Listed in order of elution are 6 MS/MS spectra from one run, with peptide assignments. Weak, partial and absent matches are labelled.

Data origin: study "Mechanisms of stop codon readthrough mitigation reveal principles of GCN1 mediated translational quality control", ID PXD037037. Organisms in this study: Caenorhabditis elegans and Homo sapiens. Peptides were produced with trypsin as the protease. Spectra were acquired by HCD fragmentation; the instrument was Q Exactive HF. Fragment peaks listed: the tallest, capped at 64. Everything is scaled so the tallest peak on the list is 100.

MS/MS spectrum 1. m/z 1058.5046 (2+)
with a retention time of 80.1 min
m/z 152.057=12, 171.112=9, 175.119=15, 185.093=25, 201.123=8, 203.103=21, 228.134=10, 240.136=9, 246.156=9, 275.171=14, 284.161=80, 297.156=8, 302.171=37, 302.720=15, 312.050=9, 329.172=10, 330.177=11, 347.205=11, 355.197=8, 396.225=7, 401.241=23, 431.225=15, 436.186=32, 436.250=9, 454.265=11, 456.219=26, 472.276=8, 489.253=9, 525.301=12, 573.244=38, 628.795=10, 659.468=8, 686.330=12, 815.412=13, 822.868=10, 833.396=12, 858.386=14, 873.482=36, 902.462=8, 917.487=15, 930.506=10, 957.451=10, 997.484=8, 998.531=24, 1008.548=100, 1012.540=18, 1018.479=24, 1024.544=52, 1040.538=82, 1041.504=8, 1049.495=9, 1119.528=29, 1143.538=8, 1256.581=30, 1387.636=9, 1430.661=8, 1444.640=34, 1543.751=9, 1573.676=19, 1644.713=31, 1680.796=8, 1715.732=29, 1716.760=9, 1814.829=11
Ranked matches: unknown
Neutral mass: 2114.995 Da

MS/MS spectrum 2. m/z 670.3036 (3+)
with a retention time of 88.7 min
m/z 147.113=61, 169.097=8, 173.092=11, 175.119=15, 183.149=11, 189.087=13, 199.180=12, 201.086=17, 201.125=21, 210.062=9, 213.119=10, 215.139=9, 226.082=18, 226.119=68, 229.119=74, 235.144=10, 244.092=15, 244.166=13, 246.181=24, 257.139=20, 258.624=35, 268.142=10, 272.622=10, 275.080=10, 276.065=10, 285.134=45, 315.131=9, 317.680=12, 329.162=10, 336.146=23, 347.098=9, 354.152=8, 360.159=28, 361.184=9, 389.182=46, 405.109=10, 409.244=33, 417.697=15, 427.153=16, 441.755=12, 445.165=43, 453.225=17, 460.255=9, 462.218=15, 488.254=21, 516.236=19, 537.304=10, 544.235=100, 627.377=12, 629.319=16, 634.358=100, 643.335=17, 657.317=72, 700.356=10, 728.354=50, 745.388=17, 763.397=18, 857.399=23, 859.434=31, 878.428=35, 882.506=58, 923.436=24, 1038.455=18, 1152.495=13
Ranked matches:
1. HFC[Carbamidomethyl]VLAENC[Carbamidomethyl]DEPQYVK | 0.99
PTMs: carbamidomethylation on C3 and carbamidomethylation on C9 | Intensity explained: 65% | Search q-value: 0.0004 | Protein match: Small ribosomal subunit protein eS12 (rps-12, P49196) | Organism: Caenorhabditis elegans | Neutral mass: 2007.889 Da
Ion assignments:
m/z 147.113: y1
m/z 246.181: y2
m/z 409.244: y3
m/z 537.304: y4
m/z 634.358: y5
m/z 317.680: y5^2+
m/z 763.397: y6
m/z 878.428: y7
m/z 1038.455: y8
m/z 1152.495: y9
m/z 285.134: b2
m/z 445.165: b3
m/z 544.235: b4
m/z 272.622: b4^2+
m/z 657.317: b5
m/z 329.162: b5^2+
m/z 728.354: b6
m/z 857.399: b7
m/z 745.388: y6-H2O
m/z 427.153: b3-H2O
m/z 257.139: a2
m/z 516.236: a4
m/z 629.319: a5
m/z 700.356: a6
m/z 173.092: internal AE-CO
m/z 201.086: internal AE
m/z 226.082: internal EN-H2O
m/z 226.119: internal PQ
m/z 244.092: internal EN
m/z 275.080: internal NC[Carbamidomethyl]
m/z 276.065: internal C[Carbamidomethyl]D
m/z 315.131: internal AEN
m/z 389.182: internal PQY
m/z 405.109: internal C[Carbamidomethyl]DE
m/z 488.254: internal PQYV

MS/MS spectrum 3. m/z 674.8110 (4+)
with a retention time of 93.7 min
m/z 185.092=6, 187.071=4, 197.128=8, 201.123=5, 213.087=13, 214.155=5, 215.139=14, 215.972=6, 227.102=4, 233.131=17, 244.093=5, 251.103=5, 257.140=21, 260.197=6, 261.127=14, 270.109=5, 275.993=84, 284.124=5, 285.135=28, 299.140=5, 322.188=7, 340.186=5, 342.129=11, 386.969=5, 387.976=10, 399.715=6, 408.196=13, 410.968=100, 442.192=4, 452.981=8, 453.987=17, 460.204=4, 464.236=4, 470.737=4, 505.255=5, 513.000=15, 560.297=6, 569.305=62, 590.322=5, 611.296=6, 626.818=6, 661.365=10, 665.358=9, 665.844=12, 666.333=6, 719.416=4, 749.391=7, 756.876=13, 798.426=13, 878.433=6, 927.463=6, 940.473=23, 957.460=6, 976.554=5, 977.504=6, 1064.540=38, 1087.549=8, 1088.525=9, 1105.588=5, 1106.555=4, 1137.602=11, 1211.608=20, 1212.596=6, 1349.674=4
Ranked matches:
1. ATEASPEDYGYYPDPLEHATGREK | 0.90
PTMs: none | Intensity explained: 23% | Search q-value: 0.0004 | Protein match: COX5B-domain-containing protein (cox-5b, P90849) | Organism: Caenorhabditis elegans | Neutral mass: 2695.215 Da
Ion assignments:
m/z 590.322: y5
m/z 661.365: y6
m/z 798.426: y7
m/z 399.715: y7^2+
m/z 927.463: y8
m/z 464.236: y8^2+
m/z 1137.602: y10
m/z 569.305: y10^2+
m/z 626.818: y11^2+
m/z 1349.674: y12
m/z 756.876: y13^2+
m/z 460.204: b5
m/z 560.297: y10-H2O^2+
m/z 666.333: y12-H2O^2+
m/z 284.124: b3-H2O
m/z 442.192: b5-H2O
m/z 340.186: internal PLE
m/z 342.129: internal PED

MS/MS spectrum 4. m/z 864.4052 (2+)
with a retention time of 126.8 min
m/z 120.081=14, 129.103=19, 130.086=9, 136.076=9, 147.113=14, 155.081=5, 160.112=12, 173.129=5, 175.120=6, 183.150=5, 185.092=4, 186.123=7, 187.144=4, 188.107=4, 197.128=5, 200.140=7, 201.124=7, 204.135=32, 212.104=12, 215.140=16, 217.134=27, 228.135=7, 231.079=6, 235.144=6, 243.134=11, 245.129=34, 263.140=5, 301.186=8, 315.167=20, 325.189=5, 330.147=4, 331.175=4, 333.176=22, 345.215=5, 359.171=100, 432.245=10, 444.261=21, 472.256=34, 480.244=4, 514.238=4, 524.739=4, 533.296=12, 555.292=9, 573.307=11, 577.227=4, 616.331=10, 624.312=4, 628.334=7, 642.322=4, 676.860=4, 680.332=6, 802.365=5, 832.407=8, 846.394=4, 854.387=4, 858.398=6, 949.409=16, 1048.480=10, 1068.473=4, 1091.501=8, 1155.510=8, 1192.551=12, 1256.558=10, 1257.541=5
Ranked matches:
1. W[Oxidation]KELSYDQATWER | 0.35
2. KADMMESLALGFDDGK | 0.05
Another sequence also explains some of the peaks.
Neutral mass: 1726.796 Da
Ion assignments (top candidate):
m/z 175.120: y1
m/z 1068.473: y8
m/z 1155.510: y9
m/z 331.175: b2
m/z 573.307: b4
m/z 555.292: b4-H2O
m/z 642.322: b5-H2O
m/z 1048.480: b8-H2O
m/z 524.739: b8-H2O^2+
m/z 136.076: Imm-Y

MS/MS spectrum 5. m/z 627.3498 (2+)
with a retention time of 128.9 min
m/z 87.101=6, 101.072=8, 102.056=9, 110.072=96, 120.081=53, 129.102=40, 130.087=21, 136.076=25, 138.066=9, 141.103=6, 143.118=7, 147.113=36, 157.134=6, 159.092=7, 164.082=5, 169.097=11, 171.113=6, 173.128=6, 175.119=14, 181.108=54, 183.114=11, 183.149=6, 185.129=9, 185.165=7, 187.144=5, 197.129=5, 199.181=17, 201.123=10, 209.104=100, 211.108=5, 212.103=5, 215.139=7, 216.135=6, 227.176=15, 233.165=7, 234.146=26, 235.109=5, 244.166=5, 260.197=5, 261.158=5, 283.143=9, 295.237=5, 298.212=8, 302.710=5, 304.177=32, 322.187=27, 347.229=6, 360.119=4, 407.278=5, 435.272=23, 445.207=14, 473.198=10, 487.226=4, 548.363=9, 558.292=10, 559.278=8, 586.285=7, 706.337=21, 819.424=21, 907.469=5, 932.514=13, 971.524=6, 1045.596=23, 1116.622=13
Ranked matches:
1. HALIIFD[Dehydrated]DLSK | 0.45
2. HALIIFDD[Dehydrated]LSK | 0.45
Too few site-determining ions to place the modification firmly.
Neutral mass: 1252.685 Da
Ion assignments (top candidate):
m/z 147.113: y1
m/z 234.146: y2
m/z 347.229: y3
m/z 559.278: y5
m/z 706.337: y6
m/z 819.424: y7
m/z 932.514: y8
m/z 1045.596: y9
m/z 1116.622: y10
m/z 209.104: b2
m/z 322.187: b3
m/z 435.272: b4
m/z 548.363: b5
m/z 907.469: b8
m/z 129.102: y1-H2O
m/z 130.087: y1-NH3
m/z 216.135: y2-H2O
m/z 304.177: b3-H2O
m/z 181.108: a2
m/z 407.278: a4
m/z 157.134: internal AL-CO
m/z 173.128: internal LS-CO
m/z 183.114: internal LS-H2O
m/z 185.129: internal AL
m/z 199.181: internal LI-CO
m/z 201.123: internal LS
m/z 227.176: internal LI
m/z 233.165: internal IF-CO
m/z 261.158: internal IF
m/z 298.212: internal ALI
m/z 360.119: internal FD[Dehydrated]D
m/z 110.072: Imm-H
m/z 120.081: Imm-F

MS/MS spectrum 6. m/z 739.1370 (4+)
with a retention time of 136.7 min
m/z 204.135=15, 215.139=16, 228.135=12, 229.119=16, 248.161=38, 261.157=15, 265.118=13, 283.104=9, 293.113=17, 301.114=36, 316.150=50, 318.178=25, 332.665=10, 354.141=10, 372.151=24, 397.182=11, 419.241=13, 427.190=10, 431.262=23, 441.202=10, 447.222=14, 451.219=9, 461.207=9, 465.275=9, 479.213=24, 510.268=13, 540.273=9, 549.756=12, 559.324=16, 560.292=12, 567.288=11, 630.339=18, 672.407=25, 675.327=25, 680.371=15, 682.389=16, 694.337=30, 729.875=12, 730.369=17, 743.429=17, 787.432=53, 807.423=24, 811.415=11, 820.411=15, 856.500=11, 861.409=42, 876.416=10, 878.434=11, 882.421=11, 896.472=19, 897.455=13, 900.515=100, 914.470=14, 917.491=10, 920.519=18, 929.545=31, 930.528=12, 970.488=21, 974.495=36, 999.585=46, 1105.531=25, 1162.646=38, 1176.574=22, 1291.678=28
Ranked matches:
1. TTHGIGLFSVNSVDTHDLEPSIRLDTK isolated at M+1 | 0.90
PTMs: none | Intensity explained: 19% | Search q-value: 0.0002 | Protein match: Vacuolar ATPase assembly protein VMA22 (CELE_F02E9.1, O01314) | Organism: Caenorhabditis elegans | Neutral mass: 2952.519 Da (M+1 peak)
Ion assignments:
m/z 248.161: y2
m/z 929.545: y8
m/z 465.275: y8^2+
m/z 820.411: y14^2+
m/z 970.488: y17^2+
m/z 397.182: b4
m/z 510.268: b5
m/z 567.288: b6
m/z 680.371: b7
m/z 914.470: b9
m/z 675.327: b19^3+
m/z 811.415: y14-H2O^2+
m/z 896.472: b9-H2O
m/z 882.421: b17-H2O^2+